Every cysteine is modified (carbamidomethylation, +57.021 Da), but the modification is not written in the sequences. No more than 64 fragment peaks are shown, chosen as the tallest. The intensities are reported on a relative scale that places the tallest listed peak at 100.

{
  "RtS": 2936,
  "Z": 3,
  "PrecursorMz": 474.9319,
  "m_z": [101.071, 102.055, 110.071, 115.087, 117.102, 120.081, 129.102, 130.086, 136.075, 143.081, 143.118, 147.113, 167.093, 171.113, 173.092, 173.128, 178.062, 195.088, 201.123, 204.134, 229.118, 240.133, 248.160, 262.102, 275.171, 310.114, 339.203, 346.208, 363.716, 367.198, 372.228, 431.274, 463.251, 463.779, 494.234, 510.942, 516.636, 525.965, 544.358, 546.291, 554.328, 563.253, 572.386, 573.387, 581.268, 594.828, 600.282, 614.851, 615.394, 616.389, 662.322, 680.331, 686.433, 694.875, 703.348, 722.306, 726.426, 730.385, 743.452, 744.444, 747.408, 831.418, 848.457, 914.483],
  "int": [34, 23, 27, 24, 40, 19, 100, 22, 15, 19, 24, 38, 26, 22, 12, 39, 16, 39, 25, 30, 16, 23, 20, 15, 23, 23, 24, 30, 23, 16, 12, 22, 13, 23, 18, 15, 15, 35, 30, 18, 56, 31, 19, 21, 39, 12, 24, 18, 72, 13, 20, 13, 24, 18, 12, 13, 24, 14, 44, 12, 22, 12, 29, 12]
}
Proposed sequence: GHDLASVQALQRK [0.99]
PTMs: none | Formula: C60H103N21O19 | Precursor error: -0.0 ppm | Peptide ends: one end was not made by the enzyme | Order not fixed by the main ion series: G1-H2, L4-A5, Q11-R12
Interpreted peaks: y1-H2O = 129.102, y5 = 615.394, y6 = 743.452, b2 = 195.088, b6 = 581.268, y1 = 147.113, immonium Q = 101.071, b6-H2O = 563.253, y4 = 544.358, immonium H = 110.071, a2 = 167.093, y6-NH3 = 726.426, y6-NH3++ = 363.716, b3 = 310.114, y1-NH3 = 130.086, y3 = 431.274, b7-H2O = 662.322, b5 = 494.234, y11++ = 614.851, b7 = 680.331, y6++ = 372.228

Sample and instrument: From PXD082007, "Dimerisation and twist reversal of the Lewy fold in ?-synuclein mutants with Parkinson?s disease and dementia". The analysed material came from Homo sapiens. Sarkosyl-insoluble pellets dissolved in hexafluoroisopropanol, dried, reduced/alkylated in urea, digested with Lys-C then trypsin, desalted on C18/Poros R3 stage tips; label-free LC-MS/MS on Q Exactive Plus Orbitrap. Conditions of this sample: material: brain; extract: sarkosyl-insoluble fraction; method: label-free LC-MS/MS, Q Exactive Plus. Protease used: trypsin. The technique used to fragment the peptides was HCD.